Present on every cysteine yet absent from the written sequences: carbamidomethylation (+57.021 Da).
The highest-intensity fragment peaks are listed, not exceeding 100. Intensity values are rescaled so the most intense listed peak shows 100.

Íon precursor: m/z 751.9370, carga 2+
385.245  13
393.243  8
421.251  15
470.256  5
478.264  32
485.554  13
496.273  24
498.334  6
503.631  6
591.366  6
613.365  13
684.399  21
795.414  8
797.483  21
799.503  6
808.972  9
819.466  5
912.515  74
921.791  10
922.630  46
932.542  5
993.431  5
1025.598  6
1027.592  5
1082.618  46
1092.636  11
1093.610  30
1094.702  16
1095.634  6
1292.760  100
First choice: [Gln->pyro-Glu]-QVPIGLDLADILPR, probability 0.99
Error: +6.0 ppm | Bonds covered: 8 of 13 | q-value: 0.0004 | Residues the ladder does not order: Q1-V2, P3-I4, I11-R14
Annotated peaks:
421.25 b4
478.26 b5
496.27 internal-PIGLD
498.33 y4
613.37 y5
684.40 y6
797.48 y7
819.47 b8
912.52 y8
1025.60 y9
1082.62 y10
1292.76 y12

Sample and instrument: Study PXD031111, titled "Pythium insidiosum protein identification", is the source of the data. The origin of the sample is Pythium sp. PV So7. Sample details: strain: Pi-S; material: cell-free culture filtrate; medium: Sabouraud dextrose broth; time: 7 days; treatment: 37 °C (body temperature). Protein digestion was performed with trypsin. The instrument used was Bruker Daltonics micrOTOF series.